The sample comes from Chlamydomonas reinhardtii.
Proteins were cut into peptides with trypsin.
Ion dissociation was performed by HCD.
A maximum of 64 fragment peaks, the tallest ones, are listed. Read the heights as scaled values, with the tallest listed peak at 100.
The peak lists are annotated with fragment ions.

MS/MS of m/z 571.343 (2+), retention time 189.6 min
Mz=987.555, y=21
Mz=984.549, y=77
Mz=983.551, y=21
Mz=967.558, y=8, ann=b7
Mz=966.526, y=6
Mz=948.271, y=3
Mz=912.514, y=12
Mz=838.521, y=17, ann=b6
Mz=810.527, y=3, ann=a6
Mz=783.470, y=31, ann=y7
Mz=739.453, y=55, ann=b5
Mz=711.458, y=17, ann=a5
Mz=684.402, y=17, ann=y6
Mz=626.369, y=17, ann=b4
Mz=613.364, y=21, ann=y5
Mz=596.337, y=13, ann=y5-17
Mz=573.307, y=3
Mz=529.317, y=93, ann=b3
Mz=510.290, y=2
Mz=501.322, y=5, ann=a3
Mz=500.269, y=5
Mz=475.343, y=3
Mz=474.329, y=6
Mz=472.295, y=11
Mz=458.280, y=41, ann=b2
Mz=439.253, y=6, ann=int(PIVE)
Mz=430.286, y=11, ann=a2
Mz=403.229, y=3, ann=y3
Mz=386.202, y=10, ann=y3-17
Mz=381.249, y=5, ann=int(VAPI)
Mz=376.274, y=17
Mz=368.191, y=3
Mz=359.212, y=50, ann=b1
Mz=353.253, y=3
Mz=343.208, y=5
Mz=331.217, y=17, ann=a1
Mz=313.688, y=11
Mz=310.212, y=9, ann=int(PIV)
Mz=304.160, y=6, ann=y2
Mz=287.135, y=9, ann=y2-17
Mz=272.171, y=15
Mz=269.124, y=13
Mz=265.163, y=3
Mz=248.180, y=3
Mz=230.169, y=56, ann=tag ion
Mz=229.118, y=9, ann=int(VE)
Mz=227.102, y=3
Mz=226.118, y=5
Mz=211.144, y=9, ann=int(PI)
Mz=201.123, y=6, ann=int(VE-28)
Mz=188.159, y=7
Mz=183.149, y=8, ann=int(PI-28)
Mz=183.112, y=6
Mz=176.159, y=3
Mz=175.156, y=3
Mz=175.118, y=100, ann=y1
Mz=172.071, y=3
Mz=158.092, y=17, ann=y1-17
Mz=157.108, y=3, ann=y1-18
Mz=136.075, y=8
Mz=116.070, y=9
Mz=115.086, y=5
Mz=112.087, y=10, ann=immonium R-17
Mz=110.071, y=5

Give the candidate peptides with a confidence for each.
1) [+229.1629]-EVAPIVER: firm, 99%

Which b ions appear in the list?
b1, b2, b3, b4, b5, b6 and b7.

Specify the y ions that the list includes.
y1, y2, y3, y5, y6 and y7.

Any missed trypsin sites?
No.

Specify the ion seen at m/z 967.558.
The annotation at m/z 967.558 is b7, which stands for the first 7 residues (EVAPIVE), charge 1+.